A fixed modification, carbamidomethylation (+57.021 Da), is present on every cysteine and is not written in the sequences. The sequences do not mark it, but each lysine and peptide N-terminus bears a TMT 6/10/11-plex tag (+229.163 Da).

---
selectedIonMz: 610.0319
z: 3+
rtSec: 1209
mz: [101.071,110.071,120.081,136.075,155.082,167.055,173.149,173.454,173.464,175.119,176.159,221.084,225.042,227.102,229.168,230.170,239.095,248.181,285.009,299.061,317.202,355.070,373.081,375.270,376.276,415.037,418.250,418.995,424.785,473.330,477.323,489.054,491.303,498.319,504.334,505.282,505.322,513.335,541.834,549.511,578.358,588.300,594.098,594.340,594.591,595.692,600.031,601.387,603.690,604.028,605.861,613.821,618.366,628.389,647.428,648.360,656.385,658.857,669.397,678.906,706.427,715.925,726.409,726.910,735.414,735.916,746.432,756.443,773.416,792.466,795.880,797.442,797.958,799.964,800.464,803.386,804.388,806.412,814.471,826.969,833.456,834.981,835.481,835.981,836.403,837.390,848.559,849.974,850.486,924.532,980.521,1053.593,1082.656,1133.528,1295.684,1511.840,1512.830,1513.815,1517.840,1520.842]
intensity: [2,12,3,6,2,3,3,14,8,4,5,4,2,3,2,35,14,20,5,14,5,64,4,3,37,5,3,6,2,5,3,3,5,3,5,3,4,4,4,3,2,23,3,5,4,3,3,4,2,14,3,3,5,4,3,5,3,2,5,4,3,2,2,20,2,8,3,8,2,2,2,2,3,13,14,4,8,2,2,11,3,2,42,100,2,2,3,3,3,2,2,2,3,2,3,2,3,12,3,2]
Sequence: STSIQSFKDK
ID confidence: near certain
Not ruled out: none
Modifications: only the fixed ones; Formula: C73[13C]12H141N16[15N]3O24; Precursor mass error: +1.5 ppm; Bond coverage: 9 of 9; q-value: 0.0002; Protein match: Plastin-3 (PLS3, P13797); Location: 538-547; Neutral mass: 1827.074 Da; Order not fixed by the main ion series: none
Interpreted peaks: 101.071 imm(Q), 120.081 imm(F), 230.170 whole tag, 317.202 b1+, 376.276 y1+, 418.250 b2+, 424.785 y3++, 491.303 y2+, 498.319 y4++, 505.282 b3+, 541.834 y5++, 604.028 p-H2O+++, 605.861 y6++, 618.366 b4+, 669.397 b8++, 726.910 b9++, 746.432 b5+, 756.443 y9++, 833.456 b6+, 848.559 y3+, 980.521 b7+, 1082.656 y5+

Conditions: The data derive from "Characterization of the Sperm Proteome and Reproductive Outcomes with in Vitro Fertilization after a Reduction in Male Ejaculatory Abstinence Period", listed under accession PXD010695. The sample is from Homo sapiens. The sample: material: sperm from semen; clinical group: normal. The protease here was trypsin. Instrument = Orbitrap Fusion; fragmentation = HCD.